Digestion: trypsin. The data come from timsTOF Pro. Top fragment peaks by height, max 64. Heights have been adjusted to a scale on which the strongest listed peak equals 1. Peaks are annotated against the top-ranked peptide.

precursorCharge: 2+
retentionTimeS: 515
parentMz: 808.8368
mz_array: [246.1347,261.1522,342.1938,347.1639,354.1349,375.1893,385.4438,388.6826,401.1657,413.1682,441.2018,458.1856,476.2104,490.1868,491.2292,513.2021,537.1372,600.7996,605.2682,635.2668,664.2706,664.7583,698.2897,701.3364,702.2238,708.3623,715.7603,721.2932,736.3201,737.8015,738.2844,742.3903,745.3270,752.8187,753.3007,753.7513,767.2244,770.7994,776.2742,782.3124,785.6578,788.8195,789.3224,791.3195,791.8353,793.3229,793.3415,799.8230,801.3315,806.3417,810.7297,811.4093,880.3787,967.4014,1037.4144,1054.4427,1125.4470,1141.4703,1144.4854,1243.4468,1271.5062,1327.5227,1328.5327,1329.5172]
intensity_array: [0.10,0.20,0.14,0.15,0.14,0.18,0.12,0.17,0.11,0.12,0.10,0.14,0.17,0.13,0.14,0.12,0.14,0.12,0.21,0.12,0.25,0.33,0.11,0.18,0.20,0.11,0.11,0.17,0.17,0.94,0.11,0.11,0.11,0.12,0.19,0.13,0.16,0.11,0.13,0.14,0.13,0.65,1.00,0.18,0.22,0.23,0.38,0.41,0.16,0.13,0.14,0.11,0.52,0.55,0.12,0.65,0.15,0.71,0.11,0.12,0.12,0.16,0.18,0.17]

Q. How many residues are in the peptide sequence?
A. 16 residues in total.

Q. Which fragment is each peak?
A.
261.1522: y2
375.1893: y3
635.2668: y5
736.3201: y6
793.3415: y7
880.3787: y8
967.4014: y9
1054.4427: y10
1141.4703: y11
1327.5227: y13
664.2706: y13²⁺
737.8015: y14²⁺
347.1639: b4
476.2104: b5
1037.4144: y10-NH3
799.8230: prec-H2O²⁺
1328.5327: y13+i

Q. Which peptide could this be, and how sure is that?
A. {"AAFGESSSSGTEMNNK": "99%"}

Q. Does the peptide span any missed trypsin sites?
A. The peptide contains none.

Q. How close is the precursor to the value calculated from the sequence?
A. Calculated m/z 808.8465 implies an error of -12.0 ppm.

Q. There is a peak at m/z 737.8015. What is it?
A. m/z 737.8015 corresponds to y14²⁺, i.e. the last 14 residues (FGESSSSGTEMNNK), charge 2+.

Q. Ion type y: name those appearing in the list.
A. y2, y3, y5, y6, y7, y8, y9, y10, y11, y13 and y14.